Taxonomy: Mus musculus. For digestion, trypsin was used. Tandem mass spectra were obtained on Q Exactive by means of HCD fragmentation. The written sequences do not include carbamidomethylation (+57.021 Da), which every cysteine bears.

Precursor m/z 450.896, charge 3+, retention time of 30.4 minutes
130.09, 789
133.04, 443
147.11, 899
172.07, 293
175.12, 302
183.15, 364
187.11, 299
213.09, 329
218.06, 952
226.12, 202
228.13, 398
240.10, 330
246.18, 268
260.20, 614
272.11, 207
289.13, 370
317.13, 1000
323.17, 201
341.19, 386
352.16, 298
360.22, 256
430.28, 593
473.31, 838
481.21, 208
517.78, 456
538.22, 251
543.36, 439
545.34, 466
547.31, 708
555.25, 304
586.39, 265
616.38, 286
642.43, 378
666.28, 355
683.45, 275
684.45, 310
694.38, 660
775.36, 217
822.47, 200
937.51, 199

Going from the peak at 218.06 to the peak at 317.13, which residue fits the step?
A gap of 99.07 fits valine (V), residue mass 99.07.

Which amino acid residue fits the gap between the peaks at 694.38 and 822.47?
gap=128.09; residue=lysine (K); residue mass=128.09

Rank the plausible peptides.
CGVPDKFGTEIK
Posterior probability: 99%

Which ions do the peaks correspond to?
130.09 -> y1-NH3, 133.04 -> a1, 147.11 -> y1, 213.09 -> int. PD, 218.06 -> b2, 260.20 -> y2, 289.13 -> a3, 317.13 -> b3, 517.78 -> y9 2+, 547.31 -> y5, 694.38 -> y6, 822.47 -> y7

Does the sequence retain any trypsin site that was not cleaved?
1, C-terminal to K6.

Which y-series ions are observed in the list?
y1, y2, y5, y6, y7 and y9.

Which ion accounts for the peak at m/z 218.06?
Ion: b2. m/z: 218.06. Corresponds to the first 2 residues (CG), charge 1+.